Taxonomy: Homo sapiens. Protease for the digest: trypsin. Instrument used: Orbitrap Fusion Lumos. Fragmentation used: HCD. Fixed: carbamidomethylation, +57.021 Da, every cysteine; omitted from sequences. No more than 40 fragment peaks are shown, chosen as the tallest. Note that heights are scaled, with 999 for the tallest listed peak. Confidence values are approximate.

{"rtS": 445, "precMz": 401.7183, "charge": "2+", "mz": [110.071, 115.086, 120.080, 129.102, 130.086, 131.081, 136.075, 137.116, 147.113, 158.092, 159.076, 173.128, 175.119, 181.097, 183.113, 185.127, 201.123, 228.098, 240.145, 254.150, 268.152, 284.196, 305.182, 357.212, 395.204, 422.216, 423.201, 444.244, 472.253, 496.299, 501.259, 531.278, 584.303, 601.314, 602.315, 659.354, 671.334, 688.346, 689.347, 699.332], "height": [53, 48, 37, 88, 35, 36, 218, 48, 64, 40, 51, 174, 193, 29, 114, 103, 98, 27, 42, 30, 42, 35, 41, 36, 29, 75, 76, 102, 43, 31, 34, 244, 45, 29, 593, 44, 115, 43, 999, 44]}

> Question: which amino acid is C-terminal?
Arginine (R).

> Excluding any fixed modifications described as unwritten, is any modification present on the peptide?
Affirmative: a heavy SILAC label on R8.

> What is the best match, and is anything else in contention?
ISASSATR(+10.01)
Certainty: almost certain

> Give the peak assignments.
internal SA-CO 131.08
internal SA 159.08
a2 173.13
b2-H2O 183.11
y1 185.13
b2 201.12
b3-H2O 254.15
y3 357.21
y4 444.24
y5 531.28
y6-H2O 584.30
y6 602.32
y7-H2O 671.33
y7 689.35

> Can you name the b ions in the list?
b2.

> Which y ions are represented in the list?
y1, y3, y4, y5, y6 and y7.

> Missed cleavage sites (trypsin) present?
No missed sites.

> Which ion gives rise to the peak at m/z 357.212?
m/z 357.212 represents y3, namely the last 3 residues (ATR), charge 1+.